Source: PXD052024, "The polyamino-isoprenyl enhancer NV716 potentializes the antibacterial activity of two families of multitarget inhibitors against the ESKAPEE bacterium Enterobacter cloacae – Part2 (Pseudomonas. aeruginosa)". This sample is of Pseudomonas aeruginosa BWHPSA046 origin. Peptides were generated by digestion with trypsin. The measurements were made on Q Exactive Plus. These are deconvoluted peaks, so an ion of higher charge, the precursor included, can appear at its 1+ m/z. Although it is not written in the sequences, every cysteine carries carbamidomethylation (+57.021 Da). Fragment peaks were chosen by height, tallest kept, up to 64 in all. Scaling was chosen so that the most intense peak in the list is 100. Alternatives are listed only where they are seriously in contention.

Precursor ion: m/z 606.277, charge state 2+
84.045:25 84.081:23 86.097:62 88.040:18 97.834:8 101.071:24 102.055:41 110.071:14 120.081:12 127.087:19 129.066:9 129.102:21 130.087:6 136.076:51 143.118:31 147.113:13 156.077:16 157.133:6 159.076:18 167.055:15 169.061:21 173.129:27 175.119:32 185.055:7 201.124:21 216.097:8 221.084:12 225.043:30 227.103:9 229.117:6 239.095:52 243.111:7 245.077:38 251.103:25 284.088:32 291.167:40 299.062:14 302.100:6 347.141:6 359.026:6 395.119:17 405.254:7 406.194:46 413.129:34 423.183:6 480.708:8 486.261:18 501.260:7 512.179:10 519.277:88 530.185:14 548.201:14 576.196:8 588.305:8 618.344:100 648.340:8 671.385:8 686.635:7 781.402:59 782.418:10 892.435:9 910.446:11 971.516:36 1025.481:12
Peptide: EGDEYVLDGSK
Estimated confidence: high, 99%
Mods: none; Chemical formula: C51H78N12O22; Theoretical neutral mass: 1210.5354 Da; Explained intensity: 59%; Measured neutral mass: 1210.539 Da; Order taken from the database: E1-G2, G9-S10
Matched peaks:
m/z 618.344: y6
m/z 519.277: y5
m/z 86.097: immonium L/I
m/z 781.402: y7
m/z 136.076: immonium Y
m/z 406.194: y4
m/z 102.055: a1
m/z 291.167: y3
m/z 245.077: internal DE
m/z 413.129: b4-H2O
m/z 284.088: b3-H2O
m/z 84.045: immonium E-H2O
m/z 84.081: immonium K-NH3
m/z 129.102: y1-H2O
m/z 169.061: b2-H2O
m/z 201.124: internal LD-CO
m/z 88.040: immonium D
m/z 159.076: a2
m/z 147.113: y1
m/z 1025.481: y9
m/z 910.446: y8
m/z 892.435: y8-H2O
m/z 576.196: b5-H2O
m/z 501.260: y5-H2O
m/z 130.087: y1-NH3
m/z 302.100: b3
m/z 229.117: internal LD